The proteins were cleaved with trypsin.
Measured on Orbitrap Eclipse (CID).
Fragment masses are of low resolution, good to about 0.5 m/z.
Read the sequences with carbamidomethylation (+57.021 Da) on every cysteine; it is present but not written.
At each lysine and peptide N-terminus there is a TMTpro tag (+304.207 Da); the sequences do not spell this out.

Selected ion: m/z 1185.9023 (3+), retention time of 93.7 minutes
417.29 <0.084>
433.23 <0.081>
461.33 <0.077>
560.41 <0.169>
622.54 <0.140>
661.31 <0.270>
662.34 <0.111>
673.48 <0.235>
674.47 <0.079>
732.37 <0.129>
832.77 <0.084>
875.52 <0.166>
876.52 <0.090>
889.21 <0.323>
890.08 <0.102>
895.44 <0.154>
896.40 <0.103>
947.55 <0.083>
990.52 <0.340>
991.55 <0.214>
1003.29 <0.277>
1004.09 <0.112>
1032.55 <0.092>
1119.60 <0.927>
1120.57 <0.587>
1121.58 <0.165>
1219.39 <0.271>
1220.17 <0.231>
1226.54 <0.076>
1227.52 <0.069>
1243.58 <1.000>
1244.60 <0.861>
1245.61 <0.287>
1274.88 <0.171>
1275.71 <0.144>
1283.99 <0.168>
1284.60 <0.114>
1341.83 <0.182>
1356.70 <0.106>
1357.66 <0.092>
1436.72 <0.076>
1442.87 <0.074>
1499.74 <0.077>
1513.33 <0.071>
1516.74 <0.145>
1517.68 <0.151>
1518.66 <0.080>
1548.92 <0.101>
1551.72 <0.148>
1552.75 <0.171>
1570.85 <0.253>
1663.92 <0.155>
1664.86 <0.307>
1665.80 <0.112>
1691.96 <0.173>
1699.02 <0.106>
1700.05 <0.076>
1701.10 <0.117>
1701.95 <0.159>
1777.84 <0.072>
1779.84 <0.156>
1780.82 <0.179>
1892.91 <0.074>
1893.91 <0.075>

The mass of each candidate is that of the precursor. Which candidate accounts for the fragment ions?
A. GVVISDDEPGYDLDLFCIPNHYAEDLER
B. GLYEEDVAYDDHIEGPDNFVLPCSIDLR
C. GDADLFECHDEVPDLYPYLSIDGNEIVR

GVVISDDEPGYDLDLFCIPNHYAEDLER, candidate A. Matched fragment ions of the b and y series: 26 for A, 3 for B and 2 for C.

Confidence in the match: very strong
Annotation: 417.29 y3, 433.23 a2, 461.33 b2, 560.41 b3, 622.54 y10(2+), 661.31 y5, 662.34 y5 isotope, 673.48 b4, 674.47 b4 isotope, 732.37 y6, 875.52 b6, 876.52 b6 isotope, 889.21 y14(2+), 895.44 y7, 896.40 y7 isotope, 990.52 b7, 991.55 b7 isotope, 1003.29 y16(2+), 1032.55 y8, 1119.60 b8, 1120.57 b8 isotope, 1219.39 y20(2+), 1226.54 y10-17, 1227.52 y10-17 isotope, 1243.58 y10, 1244.60 y10 isotope, 1283.99 y21(2+), 1356.70 y11, 1357.66 y11 isotope, 1436.72 b11, 1499.74 y12-17, 1516.74 y12, 1517.68 y12 isotope, 1551.72 b12, 1552.75 b12 isotope, 1664.86 b13, 1665.80 b13 isotope, 1779.84 b14, 1780.82 b14 isotope, 1892.91 b15, 1893.91 b15 isotope